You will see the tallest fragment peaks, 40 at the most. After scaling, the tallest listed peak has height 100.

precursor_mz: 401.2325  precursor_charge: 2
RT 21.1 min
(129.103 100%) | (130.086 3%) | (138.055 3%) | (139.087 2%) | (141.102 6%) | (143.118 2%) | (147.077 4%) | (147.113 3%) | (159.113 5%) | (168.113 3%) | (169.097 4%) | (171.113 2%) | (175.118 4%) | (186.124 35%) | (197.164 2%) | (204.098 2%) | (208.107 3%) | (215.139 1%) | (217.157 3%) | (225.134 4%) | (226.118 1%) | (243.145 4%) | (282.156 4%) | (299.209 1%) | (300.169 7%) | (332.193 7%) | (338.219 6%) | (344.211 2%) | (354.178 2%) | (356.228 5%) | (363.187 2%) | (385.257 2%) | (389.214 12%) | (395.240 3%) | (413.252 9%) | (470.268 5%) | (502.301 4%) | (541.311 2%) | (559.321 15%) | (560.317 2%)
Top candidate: NKGLGANK
Probability: 0.99
Chemical formula: C33H60N12O11 | Theoretical neutral mass: 800.4505 Da | Error: -0.0 ppm | Explained intensity: 68% | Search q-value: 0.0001 | Source protein: Uncharacterized protein (Aud_006561, A0A8H3NP18) | Location: 76-83
Identified fragments:
y1-H2O	129.103
y1-NH3	130.086
y1	147.113
b2-H2O	225.134
b2-NH3	226.118
b2	243.145
b3-H2O	282.156
KGL internal	299.209
b3	300.169
y3	332.193
y7 2+	344.211
KGLG internal	356.228
a4	385.257
y4	389.214
b4-H2O	395.240
b4	413.252
b5	470.268
y5	502.301
b6	541.311
y6	559.321

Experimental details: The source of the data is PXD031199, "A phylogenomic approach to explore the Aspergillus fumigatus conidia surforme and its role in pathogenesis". Sample details: material: conidial surface peptides (trypsin shaving); medium: potato dextrose agar. Protease: trypsin. Spectrometer: Q Exactive HF.